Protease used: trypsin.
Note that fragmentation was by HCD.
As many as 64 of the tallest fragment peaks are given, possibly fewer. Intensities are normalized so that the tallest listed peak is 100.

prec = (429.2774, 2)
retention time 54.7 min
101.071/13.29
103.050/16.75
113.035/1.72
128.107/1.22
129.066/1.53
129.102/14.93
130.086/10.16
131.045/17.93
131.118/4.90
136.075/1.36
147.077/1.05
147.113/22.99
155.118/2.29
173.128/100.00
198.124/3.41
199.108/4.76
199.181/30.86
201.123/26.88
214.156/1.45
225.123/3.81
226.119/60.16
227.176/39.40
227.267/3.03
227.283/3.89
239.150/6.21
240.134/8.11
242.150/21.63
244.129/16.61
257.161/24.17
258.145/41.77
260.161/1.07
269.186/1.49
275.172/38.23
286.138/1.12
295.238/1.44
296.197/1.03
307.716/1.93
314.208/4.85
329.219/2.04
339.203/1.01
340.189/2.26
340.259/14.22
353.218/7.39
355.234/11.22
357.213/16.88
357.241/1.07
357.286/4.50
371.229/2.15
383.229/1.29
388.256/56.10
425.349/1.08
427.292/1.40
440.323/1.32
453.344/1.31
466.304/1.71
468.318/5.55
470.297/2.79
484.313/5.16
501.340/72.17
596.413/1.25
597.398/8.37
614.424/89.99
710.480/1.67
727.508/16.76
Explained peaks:
147.113: y1
275.172: y2
388.256: y3
501.340: y4
614.424: y5
307.716: y5++
727.508: y6
131.045: b1
244.129: b2
357.213: b3
470.297: b4
129.102: y1-H2O
130.086: y1-NH3
257.161: y2-H2O
258.145: y2-NH3
371.229: y3-NH3
484.313: y4-NH3
597.398: y5-NH3
710.480: y6-NH3
226.119: b2-H2O
339.203: b3-H2O
103.050: a1
329.219: a3
199.181: LL-CO internal
214.156: LQ-CO internal
227.176: LL internal
242.150: LQ internal
340.259: LLL internal
355.234: LLQ internal
453.344: LLLL internal
468.318: LLLQ internal
101.071: immonium Q
Call: [Carbamyl]-SLLLLQK
Conf.: good
Monoisotopic mass: 856.5382 Da | Matched intensity: 77% | Observed mass: 856.540 Da